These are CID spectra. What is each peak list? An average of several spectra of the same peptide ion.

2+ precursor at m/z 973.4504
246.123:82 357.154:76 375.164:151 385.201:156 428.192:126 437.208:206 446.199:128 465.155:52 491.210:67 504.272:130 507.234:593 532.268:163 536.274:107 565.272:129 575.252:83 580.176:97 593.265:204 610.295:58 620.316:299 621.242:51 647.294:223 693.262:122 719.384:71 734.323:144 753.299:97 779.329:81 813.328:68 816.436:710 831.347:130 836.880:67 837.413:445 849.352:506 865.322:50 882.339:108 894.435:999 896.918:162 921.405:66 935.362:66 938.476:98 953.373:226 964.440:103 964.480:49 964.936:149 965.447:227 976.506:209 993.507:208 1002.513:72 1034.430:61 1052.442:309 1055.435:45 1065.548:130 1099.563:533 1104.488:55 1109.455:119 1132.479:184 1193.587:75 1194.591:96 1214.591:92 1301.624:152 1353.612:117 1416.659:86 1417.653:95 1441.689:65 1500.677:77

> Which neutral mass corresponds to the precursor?
The neutral mass is 1944.886 Da, from (m/z − 1.00728) × 2.

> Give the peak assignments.
a2+ = 246.123 | b3-H2O+ = 357.154 | b3+ = 375.164 | b4-H2O+ = 428.192 | y3+ = 437.208 | b4+ = 446.199 | y4+ = 536.274 | a5+ = 565.272 | b5-H2O+ = 575.252 | b5+ = 593.265 | b6+ = 753.299 | y15++ = 836.880 | y7+ = 837.413 | b7+ = 882.339 | y8+ = 894.435 | b8-H2O+ = 935.362 | b8+ = 953.373 | prec-H2O++ = 964.440 | prec-NH3++ = 964.936 | prec-NH3++ isotope = 965.447 | y9+ = 993.507 | b9-H2O+ = 1034.430 | b9+ = 1052.442 | b10+ = 1109.455 | y11+ = 1193.587 | y11+ isotope = 1194.591 | y12+ = 1353.612 | y13+ = 1500.677

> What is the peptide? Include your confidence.
C(cam)LTAFC(cam)EAVGPGFVFDR
Reliability: very strong, 99%

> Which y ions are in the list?
y3, y4, y7, y8, y9, y11, y12, y13 and y15.

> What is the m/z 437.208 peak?
m/z 437.208 is due to y3+, that is, the last 3 residues (FDR), charge 1+.